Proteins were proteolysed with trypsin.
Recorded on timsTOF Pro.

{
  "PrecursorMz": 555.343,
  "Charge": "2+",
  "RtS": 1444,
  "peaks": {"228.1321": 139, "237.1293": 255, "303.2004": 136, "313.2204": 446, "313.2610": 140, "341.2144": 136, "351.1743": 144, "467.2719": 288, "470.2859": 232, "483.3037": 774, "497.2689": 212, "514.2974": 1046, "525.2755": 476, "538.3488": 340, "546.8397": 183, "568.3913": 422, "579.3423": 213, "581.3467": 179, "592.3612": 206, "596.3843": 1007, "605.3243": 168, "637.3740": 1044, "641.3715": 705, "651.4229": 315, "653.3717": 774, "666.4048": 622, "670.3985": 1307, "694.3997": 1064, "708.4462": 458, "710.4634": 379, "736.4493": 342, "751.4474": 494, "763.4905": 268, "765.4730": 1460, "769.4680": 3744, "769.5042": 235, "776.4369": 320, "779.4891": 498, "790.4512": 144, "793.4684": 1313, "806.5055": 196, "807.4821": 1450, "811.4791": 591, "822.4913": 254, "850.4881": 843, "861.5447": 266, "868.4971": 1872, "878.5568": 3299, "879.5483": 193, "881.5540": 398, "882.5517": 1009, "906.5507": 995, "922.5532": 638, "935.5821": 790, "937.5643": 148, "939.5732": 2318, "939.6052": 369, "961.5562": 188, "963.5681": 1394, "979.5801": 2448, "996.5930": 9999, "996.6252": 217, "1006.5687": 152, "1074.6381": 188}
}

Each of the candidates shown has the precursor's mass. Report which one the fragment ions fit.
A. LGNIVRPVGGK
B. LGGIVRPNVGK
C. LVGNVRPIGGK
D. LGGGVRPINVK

B, i.e. LGGIVRPNVGK.

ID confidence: 0.99
Marked peaks: 303.2004 [y(3)] | 514.2974 [y(5)] | 670.3985 [y(6)] | 769.4680 [y(7)] | 882.5517 [y(8)] | 939.5732 [y(9)] | 470.2859 [y(9)++] | 996.5930 [y(10)] | 228.1321 [b(3)] | 341.2144 [b(4)] | 596.3843 [b(6)] | 807.4821 [b(8)] | 906.5507 [b(9)] | 963.5681 [b(10)] | 497.2689 [y(5)-NH3] | 653.3717 [y(6)-NH3] | 922.5532 [y(9)-NH3] | 790.4512 [b(8)-NH3] | 313.2204 [a(4)] | 568.3913 [a(6)] | 779.4891 [a(8)] | 878.5568 [a(9)] | 935.5821 [a(10)] | 467.2719 [VRPN internal]